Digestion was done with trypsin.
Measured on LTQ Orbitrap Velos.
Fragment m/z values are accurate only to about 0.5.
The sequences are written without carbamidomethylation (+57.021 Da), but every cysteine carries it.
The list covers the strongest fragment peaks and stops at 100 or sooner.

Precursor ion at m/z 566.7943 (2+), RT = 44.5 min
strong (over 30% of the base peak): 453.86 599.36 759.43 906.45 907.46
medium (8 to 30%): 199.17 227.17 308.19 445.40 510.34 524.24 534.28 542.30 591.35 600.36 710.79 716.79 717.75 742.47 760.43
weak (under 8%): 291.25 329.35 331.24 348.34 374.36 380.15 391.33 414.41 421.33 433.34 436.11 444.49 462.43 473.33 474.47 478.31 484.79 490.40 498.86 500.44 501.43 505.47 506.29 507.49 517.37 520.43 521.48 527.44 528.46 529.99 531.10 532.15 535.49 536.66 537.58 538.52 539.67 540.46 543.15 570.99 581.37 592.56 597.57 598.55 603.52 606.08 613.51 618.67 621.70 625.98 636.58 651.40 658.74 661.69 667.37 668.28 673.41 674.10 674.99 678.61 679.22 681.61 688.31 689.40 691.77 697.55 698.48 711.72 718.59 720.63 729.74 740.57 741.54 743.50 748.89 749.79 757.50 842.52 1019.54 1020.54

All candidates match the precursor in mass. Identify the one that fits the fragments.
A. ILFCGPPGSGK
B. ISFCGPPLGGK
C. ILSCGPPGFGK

It's A: ILFCGPPGSGK. Count the b and y ions that match: 17 for A, 5 for B and 8 for C.

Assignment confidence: almost certain, 99%
Fragment matches: y9^2 = 453.86; y9 = 906.45; y7 = 599.36; y8 = 759.43; y9 iso1 = 907.46; y6 = 542.30; b2 = 227.17; y10^2 = 510.34; y8 iso1 = 760.43; y7 iso1 = 600.36; a2 = 199.17; y6-H2O = 524.24; b4 = 534.28; b5 = 591.35; y5 = 445.40; b3 = 374.36; y7-H2O = 581.37; a4 = 506.29; b6 = 688.31; y10 = 1019.54; y3 = 291.25; b8 = 842.52; y6 iso1 = 543.15; y4-NH3 = 331.24; y10 iso1 = 1020.54